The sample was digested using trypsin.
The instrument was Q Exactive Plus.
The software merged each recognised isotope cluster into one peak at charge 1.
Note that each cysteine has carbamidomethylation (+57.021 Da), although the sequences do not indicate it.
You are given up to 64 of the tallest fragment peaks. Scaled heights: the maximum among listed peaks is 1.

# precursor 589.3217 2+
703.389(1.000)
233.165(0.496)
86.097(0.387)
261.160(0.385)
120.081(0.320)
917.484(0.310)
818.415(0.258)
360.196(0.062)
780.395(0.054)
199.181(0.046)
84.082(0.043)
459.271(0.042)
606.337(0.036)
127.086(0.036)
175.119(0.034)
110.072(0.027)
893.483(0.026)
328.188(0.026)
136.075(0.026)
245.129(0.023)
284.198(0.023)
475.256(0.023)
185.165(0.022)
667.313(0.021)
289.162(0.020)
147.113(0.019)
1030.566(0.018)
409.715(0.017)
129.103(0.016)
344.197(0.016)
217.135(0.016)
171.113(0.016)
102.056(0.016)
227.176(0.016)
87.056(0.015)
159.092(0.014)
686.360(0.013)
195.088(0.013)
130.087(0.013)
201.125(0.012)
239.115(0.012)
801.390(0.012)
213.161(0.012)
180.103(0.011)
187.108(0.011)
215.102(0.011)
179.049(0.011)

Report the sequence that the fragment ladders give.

The precursor's neutral mass is 1176.629 Da, given m/z 589.3217 and charge 2+.

y ladder (C-terminus first), start = water + proton (19.018):
y1 175.119: +156.101 = R
y? 289.162: +114.043 = possibly N, or G + G
y? 360.196: +71.034 = A
y? 459.271: +99.075 = V
y? 606.337: +147.066 = F
y? 703.389: +97.052 = P
y? 818.415: +115.026 = D
y? 917.484: +99.069 = V
y? 1030.566: +113.082 = L/I
Delta (MH+ - last y): 147.07 = F

The b series is read from the N-terminus and starts from a proton (1.007):
b2 261.160: +260.153 = a gap that could be F + L/I
b4 475.256: +214.096 = a gap that could be D + V

Sequence with mass gaps: FLVDPFVA[114.043]R. L = Leu or Ile.

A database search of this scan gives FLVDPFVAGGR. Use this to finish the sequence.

GG weighs 114.043, for the gap of 114.043.
Whole peptide: calculated 1176.629 Da, measured 1176.629.

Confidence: 99%
Ions assigned: 175.119 -> y1, 289.162 -> y3, 360.196 -> y4, 459.271 -> y5, 606.337 -> y6, 703.389 -> y7, 818.415 -> y8, 409.715 -> y8^2, 917.484 -> y9, 1030.566 -> y10, 261.160 -> b2, 475.256 -> b4, 686.360 -> y7-17, 801.390 -> y8-17, 233.165 -> a2, 171.113 -> int(VA), 185.165 -> int(LV-28), 187.108 -> int(VD-28), 213.161 -> int(LV), 215.102 -> int(VD), 217.135 -> int(PF-28), 245.129 -> int(PF), 328.188 -> int(LVD), 344.197 -> int(PFV), 86.097 -> imm(L/I), 120.081 -> imm(F)